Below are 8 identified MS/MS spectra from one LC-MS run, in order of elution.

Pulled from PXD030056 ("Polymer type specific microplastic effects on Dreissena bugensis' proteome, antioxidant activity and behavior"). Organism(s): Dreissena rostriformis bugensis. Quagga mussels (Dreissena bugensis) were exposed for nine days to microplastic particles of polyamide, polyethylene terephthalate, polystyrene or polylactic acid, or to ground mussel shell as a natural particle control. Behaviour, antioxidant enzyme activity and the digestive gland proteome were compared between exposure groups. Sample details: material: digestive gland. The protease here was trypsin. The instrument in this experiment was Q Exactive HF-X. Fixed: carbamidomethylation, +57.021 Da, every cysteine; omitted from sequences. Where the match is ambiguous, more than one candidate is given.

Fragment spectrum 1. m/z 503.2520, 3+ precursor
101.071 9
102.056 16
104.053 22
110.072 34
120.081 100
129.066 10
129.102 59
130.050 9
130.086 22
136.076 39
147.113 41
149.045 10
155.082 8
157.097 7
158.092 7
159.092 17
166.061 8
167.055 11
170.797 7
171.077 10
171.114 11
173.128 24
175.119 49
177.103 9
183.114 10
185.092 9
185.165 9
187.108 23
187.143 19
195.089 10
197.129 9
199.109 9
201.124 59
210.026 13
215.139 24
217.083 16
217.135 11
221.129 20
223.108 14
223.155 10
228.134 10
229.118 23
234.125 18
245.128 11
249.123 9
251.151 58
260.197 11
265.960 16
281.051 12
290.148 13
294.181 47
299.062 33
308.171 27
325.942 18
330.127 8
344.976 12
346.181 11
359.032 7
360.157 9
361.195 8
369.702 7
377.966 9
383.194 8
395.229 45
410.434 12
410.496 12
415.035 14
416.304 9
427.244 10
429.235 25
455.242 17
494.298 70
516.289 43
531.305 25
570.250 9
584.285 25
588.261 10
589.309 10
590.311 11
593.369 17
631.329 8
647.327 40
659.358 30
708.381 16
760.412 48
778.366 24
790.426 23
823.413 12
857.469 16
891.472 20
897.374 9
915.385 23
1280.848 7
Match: LHGFETDDVVTFK (prob. 99%)
Mods: none
Molecular formula: C69H102N16O22
Intensity explained: 36%
Bonds covered: 10 of 12
Fragment annotation: E immonium = 102.056, H immonium = 110.072, F immonium = 120.081, y1-H2O = 129.102, y1-NH3 = 130.086, y1 = 147.113, a2 = 223.155, b2 = 251.151, y2 = 294.181, b3 = 308.171, internal DDV = 330.127, y3 = 395.229, a4 = 427.244, b4 = 455.242, y4 = 494.298, b5 = 584.285, y5 = 593.369, y7 = 823.413, b8-H2O = 897.374, b8 = 915.385

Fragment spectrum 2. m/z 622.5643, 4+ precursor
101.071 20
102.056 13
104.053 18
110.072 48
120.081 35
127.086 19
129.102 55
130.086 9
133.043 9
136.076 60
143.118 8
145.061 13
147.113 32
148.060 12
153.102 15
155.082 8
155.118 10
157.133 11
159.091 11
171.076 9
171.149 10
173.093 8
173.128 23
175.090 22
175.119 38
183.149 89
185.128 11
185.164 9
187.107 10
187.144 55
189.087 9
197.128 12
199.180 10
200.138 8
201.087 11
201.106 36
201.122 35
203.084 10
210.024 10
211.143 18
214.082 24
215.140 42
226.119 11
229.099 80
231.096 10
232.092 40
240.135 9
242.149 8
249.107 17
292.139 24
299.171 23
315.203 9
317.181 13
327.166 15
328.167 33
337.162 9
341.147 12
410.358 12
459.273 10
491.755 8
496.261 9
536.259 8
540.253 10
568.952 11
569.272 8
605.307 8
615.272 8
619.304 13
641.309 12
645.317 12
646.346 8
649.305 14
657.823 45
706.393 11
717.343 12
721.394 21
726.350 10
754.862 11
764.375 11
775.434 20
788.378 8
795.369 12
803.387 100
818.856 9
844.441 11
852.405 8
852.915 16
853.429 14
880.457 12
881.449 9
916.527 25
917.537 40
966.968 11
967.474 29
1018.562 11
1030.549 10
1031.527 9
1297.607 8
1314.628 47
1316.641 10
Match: SGSIPIPMVPGHPMNNHGNYIVR (prob. 90%)
Mods: none
Molecular formula: C109H171N33O30S2
Intensity explained: 32%
Bonds covered: 10 of 22
Fragment annotation: M immonium = 104.053, H immonium = 110.072, Y immonium = 136.076, b2 = 145.061, y1 = 175.119, b3-H2O = 214.082, b3 = 232.092, internal PGH = 292.139, b4-H2O = 327.166, internal PMV = 328.167, y15³⁺ = 568.952, internal PMVPGH = 619.304, y11-NH3²⁺ = 649.305, y11²⁺ = 657.823, y6 = 721.394, y12²⁺ = 726.350, y13²⁺ = 754.862, y14²⁺ = 803.387, y15²⁺ = 852.915, y17²⁺ = 966.968, y11-NH3 = 1297.607, y11 = 1314.628

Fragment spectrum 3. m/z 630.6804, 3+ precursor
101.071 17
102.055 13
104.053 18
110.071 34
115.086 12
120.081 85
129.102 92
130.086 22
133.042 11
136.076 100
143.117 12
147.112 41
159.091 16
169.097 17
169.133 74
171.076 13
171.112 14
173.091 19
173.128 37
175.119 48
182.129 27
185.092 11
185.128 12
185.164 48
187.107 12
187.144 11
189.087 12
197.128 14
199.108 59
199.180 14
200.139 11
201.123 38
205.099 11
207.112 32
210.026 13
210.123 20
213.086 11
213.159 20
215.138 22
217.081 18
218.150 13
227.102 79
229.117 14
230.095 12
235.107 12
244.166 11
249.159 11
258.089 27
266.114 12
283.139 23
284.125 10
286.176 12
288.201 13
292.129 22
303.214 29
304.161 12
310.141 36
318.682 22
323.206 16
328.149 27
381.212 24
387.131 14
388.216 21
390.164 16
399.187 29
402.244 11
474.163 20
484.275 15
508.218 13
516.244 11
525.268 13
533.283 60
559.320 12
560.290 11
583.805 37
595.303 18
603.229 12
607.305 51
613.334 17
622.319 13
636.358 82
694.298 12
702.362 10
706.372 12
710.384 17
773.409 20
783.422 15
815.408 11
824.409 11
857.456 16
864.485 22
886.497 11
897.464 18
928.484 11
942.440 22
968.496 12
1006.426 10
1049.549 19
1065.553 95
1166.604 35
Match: IVPETAITPANFPHLNR (prob. 99%)
Mods: none
Molecular formula: C86H136N24O24
Intensity explained: 32%
Bonds covered: 9 of 16
Fragment annotation: E immonium = 102.055, H immonium = 110.071, F immonium = 120.081, y1 = 175.119, a2 = 185.164, b2 = 213.159, internal PAN = 283.139, internal TAI = 286.176, internal PET-H2O = 310.141, y5²⁺ = 318.682, internal PET = 328.149, internal PETA = 399.187, y3 = 402.244, y9²⁺ = 533.283, y10²⁺ = 583.805, y5 = 636.358, y6 = 783.422, y7 = 897.464, y8 = 968.496, y9 = 1065.553, y10 = 1166.604

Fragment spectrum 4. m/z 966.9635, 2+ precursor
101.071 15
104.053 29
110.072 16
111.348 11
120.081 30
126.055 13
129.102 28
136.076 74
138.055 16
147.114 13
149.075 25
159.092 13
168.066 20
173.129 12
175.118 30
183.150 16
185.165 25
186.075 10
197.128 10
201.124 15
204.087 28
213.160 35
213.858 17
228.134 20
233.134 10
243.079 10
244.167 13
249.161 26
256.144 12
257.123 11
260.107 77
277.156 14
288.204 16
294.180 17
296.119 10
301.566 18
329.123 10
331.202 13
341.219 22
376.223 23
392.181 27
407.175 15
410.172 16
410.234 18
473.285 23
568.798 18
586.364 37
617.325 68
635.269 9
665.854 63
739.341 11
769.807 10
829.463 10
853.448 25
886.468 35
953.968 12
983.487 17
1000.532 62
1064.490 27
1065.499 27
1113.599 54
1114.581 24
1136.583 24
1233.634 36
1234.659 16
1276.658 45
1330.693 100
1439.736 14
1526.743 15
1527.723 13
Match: MQFSYYLNGQDIGQLR (prob. 99%)
Mods: none
Molecular formula: C86H129N23O26S
Intensity explained: 36%
Bonds covered: 12 of 15
Fragment annotation: Q immonium = 101.071, M immonium = 104.053, F immonium = 120.081, Y immonium = 136.076, y1 = 175.118, b2-NH3 = 243.079, b2 = 260.107, y2 = 288.204, b3 = 407.175, y4 = 473.285, y5 = 586.364, y7 = 829.463, y8 = 886.468, y9-NH3 = 983.487, y9 = 1000.532, y10 = 1113.599, y11 = 1276.658, y12 = 1439.736, y13 = 1526.743

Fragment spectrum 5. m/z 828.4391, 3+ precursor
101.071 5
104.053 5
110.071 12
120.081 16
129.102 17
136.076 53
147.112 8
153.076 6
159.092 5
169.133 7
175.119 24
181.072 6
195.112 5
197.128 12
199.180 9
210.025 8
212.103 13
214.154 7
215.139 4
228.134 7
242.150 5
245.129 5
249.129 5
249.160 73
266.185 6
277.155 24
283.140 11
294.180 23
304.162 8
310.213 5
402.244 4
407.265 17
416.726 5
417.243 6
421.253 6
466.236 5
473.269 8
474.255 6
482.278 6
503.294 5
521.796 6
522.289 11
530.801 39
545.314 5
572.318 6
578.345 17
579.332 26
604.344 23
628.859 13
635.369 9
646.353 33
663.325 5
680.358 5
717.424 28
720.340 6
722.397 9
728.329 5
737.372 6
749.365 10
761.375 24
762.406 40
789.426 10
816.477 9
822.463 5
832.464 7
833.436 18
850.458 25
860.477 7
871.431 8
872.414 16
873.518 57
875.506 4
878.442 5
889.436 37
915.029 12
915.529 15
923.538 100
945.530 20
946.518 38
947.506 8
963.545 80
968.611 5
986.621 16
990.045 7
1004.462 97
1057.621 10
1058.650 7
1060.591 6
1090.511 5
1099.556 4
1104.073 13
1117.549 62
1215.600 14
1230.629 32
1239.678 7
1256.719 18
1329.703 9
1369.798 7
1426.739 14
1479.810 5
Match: YIMDDPRLPNPNALGVLTTLNR (prob. 99%)
Mods: none
Molecular formula: C109H179N31O33S
Intensity explained: 32%
Bonds covered: 12 of 21
Fragment annotation: M immonium = 104.053, Y immonium = 136.076, y1 = 175.119, internal ALG = 242.150, a2 = 249.160, b2 = 277.155, internal PNA = 283.140, y3 = 402.244, y4 = 503.294, internal PRLPN = 578.345, y5 = 604.344, y6 = 717.424, b13²⁺ = 749.365, y8 = 873.518, y17-NH3²⁺ = 915.029, y17-NH3²⁺ iso1 = 915.529, y17²⁺ = 923.538, y10 = 1057.621, y20²⁺ = 1104.073, b10 = 1215.600, y14 = 1479.810

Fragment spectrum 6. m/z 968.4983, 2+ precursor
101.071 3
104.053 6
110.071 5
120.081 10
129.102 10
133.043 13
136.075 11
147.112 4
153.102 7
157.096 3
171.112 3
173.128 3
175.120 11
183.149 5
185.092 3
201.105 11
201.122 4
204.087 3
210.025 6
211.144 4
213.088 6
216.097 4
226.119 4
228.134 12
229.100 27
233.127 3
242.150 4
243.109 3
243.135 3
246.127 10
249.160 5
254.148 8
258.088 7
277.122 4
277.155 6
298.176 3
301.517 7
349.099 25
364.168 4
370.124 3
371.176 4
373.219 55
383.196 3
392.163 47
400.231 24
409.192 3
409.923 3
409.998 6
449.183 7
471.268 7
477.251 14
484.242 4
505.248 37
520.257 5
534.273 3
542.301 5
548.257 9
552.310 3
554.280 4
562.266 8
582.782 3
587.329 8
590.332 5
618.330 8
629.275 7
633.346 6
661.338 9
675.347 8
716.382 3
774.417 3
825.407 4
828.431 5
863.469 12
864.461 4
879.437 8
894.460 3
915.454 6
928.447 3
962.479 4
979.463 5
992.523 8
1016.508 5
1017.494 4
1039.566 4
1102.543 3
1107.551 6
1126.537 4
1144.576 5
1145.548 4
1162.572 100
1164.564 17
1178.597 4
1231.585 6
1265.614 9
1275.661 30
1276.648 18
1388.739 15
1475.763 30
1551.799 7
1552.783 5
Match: GVPMYIIPSDVIYDPTR (prob. 99%)
Mods: none
Molecular formula: C89H138N20O26S
Intensity explained: 44%
Bonds covered: 9 of 16
Fragment annotation: M immonium = 104.053, a2 = 129.102, Y immonium = 136.075, b2 = 157.096, y1 = 175.120, b3 = 254.148, internal IPS = 298.176, y3 = 373.219, internal PMY = 392.163, internal PMYI = 505.248, a5 = 520.257, b5 = 548.257, internal PMYII = 618.330, a6 = 633.346, b6 = 661.338, b7 = 774.417, y7 = 863.469, y10-H2O = 1144.576, y10-NH3 = 1145.548, y10 = 1162.572, y11 = 1275.661, y12 = 1388.739, y13 = 1551.799

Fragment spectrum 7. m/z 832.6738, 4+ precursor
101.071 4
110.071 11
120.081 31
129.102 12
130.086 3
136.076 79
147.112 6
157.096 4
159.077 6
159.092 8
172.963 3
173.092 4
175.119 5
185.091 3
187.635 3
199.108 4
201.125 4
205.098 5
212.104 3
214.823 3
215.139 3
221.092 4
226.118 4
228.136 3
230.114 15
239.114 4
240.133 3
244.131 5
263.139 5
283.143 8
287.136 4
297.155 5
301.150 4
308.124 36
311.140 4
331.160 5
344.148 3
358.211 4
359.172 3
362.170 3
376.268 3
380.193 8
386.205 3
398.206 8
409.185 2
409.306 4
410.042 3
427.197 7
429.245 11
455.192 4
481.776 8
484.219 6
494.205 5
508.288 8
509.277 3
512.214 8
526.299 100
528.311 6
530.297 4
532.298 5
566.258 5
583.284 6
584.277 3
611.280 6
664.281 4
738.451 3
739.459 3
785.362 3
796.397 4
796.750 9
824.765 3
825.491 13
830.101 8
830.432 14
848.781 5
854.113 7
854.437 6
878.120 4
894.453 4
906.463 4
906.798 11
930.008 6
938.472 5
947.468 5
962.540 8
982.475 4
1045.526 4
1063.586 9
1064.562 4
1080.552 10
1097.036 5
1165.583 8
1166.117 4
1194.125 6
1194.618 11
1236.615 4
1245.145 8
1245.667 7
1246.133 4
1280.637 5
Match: SGYFGVSAATGGLADDHDVLAFLTHSLVPPGQK (prob. 90%)
Mods: none
Molecular formula: C150H227N39O47
Intensity explained: 71%
Bonds covered: 15 of 32
Fragment annotation: Q immonium = 101.071, H immonium = 110.071, F immonium = 120.081, y1-H2O = 129.102, y1-NH3 = 130.086, Y immonium = 136.076, y1 = 147.112, internal GV = 157.096, internal SA = 159.077, internal AT = 173.092, internal SL = 201.125, internal FG = 205.098, internal SAA-H2O = 212.104, internal LT = 215.139, internal GY = 221.092, internal GVS-H2O = 226.118, internal GGL = 228.136, internal SAA = 230.114, internal TH = 239.114, internal GVS = 244.131, internal YF-CO = 283.143, internal ATGG = 287.136, internal AATG = 301.150, b3 = 308.124, internal YF = 311.140, internal SAAT = 331.160, internal PPGQ = 380.193, a4 = 427.197, y4 = 429.245, b4 = 455.192, y9²⁺ = 481.776, a5 = 484.219, b5-H2O = 494.205, y5-NH3 = 509.277, b5 = 512.214, y5 = 526.299, y10²⁺ = 532.298, a6 = 583.284, b6 = 611.280, y7 = 738.451, y8 = 825.491, y24³⁺ = 830.101, y24³⁺ iso1 = 830.432, y27³⁺ = 906.463, y27³⁺ iso1 = 906.798, y17²⁺ = 930.008, y9 = 962.540, y10 = 1063.586, y20²⁺ = 1080.552, y23²⁺ = 1194.125, y23²⁺ iso1 = 1194.618

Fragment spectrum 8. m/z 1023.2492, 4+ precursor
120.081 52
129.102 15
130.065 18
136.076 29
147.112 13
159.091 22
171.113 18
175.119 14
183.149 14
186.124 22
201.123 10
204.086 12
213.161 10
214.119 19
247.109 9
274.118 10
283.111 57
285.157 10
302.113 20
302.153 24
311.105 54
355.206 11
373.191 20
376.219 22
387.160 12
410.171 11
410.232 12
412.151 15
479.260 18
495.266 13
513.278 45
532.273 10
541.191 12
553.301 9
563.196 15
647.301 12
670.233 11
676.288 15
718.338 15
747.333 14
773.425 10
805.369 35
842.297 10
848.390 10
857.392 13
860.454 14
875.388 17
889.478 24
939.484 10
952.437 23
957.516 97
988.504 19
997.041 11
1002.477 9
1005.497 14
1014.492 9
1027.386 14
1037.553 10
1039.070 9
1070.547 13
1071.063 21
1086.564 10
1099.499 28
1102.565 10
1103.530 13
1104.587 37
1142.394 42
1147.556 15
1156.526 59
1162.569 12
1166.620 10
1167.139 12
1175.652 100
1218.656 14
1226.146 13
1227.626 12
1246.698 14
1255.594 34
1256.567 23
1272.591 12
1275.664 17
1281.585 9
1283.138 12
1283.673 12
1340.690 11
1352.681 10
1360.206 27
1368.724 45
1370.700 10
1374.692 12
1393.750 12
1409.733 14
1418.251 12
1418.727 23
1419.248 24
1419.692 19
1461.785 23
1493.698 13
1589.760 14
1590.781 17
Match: M[Oxidation]YTEEGNWDIVGNNTPIFFIRDPFLFPSFIHTQK (prob. 99%)
Mods: oxidation on M1
Molecular formula: C192H273N45O53S
Intensity explained: 49%
Bonds covered: 20 of 33
Fragment annotation: F immonium = 120.081, y1-H2O = 129.102, Y immonium = 136.076, y1 = 147.112, W immonium = 159.091, internal IV = 213.161, b2-CH4SO = 247.109, internal WD-CO = 274.118, a2 = 283.111, internal WD = 302.113, b2 = 311.105, y3 = 376.219, internal GNNT = 387.160, b3 = 412.151, y8²⁺ = 479.260, y4-H2O = 495.266, y4 = 513.278, b4 = 541.191, b5 = 670.233, y6 = 773.425, y7 = 860.454, y8 = 957.516, y16²⁺ = 997.041, b8 = 1027.386, y9-H2O = 1086.564, y9 = 1104.587, b9 = 1142.394, y19-H2O²⁺ = 1166.620, y19-NH3²⁺ = 1167.139, y19²⁺ = 1175.652, y20²⁺ = 1226.146, b32³⁺ = 1272.591, y23-NH3²⁺ = 1360.206, y23²⁺ = 1368.724, y24-NH3²⁺ = 1409.733, y24²⁺ = 1418.251, y12 = 1461.785, b25²⁺ = 1493.698